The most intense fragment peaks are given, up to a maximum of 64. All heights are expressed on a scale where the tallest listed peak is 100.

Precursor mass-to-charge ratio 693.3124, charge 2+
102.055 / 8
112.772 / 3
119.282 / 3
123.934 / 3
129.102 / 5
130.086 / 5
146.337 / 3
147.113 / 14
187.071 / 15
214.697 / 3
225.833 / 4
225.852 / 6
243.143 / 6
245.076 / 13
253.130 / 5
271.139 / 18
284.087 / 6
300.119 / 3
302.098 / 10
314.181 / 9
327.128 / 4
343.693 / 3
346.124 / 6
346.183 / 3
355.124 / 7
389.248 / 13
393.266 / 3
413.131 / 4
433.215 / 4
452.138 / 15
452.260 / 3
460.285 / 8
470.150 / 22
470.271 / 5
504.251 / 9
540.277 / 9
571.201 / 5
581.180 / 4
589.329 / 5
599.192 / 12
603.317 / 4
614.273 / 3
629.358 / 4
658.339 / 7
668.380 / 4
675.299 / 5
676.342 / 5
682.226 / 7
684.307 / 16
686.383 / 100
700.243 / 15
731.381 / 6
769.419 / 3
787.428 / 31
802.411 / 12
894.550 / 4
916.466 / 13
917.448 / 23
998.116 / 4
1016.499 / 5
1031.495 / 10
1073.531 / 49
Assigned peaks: 147.113 = y_1, 389.248 = y_2, 460.285 = y_3, 589.329 = y_4, 686.383 = y_5, 787.428 = y_6, 916.466 = y_7, 1031.495 = y_8, 355.124 = b_4, 470.150 = b_5, 599.192 = b_6, 700.243 = b_7, 129.102 = y_1-H2O, 130.086 = y_1-NH3, 668.380 = y_5-H2O, 769.419 = y_6-H2O, 452.138 = b_5-H2O, 581.180 = b_6-H2O, 682.226 = b_7-H2O, 327.128 = a_4, 571.201 = a_6, 684.307 = prec-H2O++, 187.071 = internal GE, 245.076 = internal ED, 284.087 = internal GED-H2O, 302.098 = internal GED, 314.181 = internal AK[+114.0429], 346.124 = internal DET, 540.277 = internal PEAK[+114.0429], 102.055 = E immonium
Top hit: [-17.0265]-QGGEDETPEAK[+114.0429]K, 0.99
Elemental formula: C56H88N16O25; Calculated monoisotopic mass: 1384.6107 Da; Explained intensity: 64%; Bonds covered: 8 of 11; Observed mass: 1384.610 Da; Residues the ladder does not order: Q1-E4

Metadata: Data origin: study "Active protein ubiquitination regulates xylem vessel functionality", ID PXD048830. Material from Arabidopsis thaliana was analysed. The sample: material: seedling; treatment: dexamethasone (DEX); dose: 10 uM; time: 6 h; medium: Murashige and Skoog medium; extract: ubiquitin remnant (K-ε-GG) peptide immunoprecipitation. The peptides result from digestion with trypsin. Acquisition: HCD on Q Exactive Plus.